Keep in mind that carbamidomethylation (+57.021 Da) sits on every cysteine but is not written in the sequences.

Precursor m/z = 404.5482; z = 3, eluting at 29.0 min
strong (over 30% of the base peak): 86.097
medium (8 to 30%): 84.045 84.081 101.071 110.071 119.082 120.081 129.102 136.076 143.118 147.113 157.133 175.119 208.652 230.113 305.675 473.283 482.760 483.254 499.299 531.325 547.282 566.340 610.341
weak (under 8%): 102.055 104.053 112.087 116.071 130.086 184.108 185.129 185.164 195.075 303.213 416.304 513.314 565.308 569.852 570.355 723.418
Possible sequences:
* TQQMLHGLQR (prob. 99%)
Mods: none
Elemental formula: C50H86N18O15S
Explained intensity: 50%
Cleavages seen: 4 of 9
Fragment ions: 175.119 y1, 473.283 y4, 610.341 y5, 305.675 y5++, 230.113 b2, 483.254 y8-NH3++, 547.282 y9-NH3++, 84.045 imm(Q-NH3), 86.097 imm(L/I), 101.071 imm(Q), 104.053 imm(M), 110.071 imm(H), 112.087 imm(R-NH3)

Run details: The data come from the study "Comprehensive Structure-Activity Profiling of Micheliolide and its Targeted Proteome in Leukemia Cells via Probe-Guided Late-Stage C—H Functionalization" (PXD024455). Organism of origin: Homo sapiens. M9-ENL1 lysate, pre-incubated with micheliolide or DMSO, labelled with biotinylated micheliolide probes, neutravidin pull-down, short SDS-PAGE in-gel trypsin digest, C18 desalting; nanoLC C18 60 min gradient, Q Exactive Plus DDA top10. The sample: strain: M9-ENL1; material: cell lysate; extract: neutravidin pull-down with biotinylated micheliolide probe. Digested with trypsin. Instrument: Q Exactive Plus (fragmentation by HCD).